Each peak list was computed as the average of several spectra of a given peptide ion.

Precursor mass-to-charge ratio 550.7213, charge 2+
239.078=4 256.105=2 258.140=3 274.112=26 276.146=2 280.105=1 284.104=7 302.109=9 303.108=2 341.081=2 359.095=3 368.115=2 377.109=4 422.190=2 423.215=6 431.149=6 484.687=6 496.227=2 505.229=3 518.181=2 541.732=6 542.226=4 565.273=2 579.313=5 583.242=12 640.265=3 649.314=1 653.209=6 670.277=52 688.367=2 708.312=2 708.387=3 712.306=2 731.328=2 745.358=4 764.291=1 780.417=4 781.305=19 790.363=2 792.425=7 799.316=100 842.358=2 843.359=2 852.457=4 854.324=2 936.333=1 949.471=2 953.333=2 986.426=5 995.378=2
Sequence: DWESC(cam)FEK (confident, 99%)
Elemental formula: C48H65N11O17S | Monoisotopic mass: 1099.4281 Da | Matched intensity: 73% | Order not fixed by the main ion series: D1-W2, E7-K8
Peak assignments:
* 258.14 = y2-H2O
* 274.11 = a2
* 276.15 = y2
* 284.10 = b2-H2O
* 302.11 = b2
* 303.11 = b2 M+1
* 359.10 = int. ESC(cam)-H2O
* 377.11 = int. ESC(cam)
* 423.22 = y3
* 431.15 = b3
* 484.69 = y7-NH3^2
* 518.18 = b4
* 583.24 = y4
* 670.28 = y5
* 781.31 = y6-H2O
* 799.32 = y6

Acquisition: Species of origin: Zea mays. Fragment ions were generated by CID.